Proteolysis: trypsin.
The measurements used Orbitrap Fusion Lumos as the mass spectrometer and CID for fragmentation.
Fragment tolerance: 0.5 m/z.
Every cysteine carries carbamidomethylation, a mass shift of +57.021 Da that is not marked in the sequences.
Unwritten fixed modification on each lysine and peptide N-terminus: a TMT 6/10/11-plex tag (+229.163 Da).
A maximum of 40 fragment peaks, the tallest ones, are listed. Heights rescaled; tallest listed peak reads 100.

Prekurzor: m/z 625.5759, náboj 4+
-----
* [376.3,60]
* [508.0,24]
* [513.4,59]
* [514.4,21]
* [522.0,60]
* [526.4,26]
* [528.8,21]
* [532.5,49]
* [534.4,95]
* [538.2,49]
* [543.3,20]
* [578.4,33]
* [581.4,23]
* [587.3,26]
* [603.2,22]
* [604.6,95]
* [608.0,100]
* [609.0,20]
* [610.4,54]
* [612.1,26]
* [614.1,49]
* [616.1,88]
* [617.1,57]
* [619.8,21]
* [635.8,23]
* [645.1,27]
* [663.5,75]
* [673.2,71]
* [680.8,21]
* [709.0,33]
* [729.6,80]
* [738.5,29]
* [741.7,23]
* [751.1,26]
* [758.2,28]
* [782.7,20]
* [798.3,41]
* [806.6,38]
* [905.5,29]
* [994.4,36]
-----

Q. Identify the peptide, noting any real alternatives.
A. DDGQLFHIDFGHFLDHK [99%]

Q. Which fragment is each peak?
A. 376.3 (y1), 513.4 (y2), 514.4 (y2 isotope), 522.0 (b7++), 532.5 (y11+++), 538.2 (b12+++), 578.4 (b8++), 587.3 (b13+++), 635.8 (b9++), 673.2 (y9++), 680.8 (y15+++), 729.6 (y10++), 798.3 (y11++), 806.6 (b12++), 905.5 (b6), 994.4 (b15++)

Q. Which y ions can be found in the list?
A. y1, y2, y9, y10, y11 and y15.

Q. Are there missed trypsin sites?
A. Count: 0.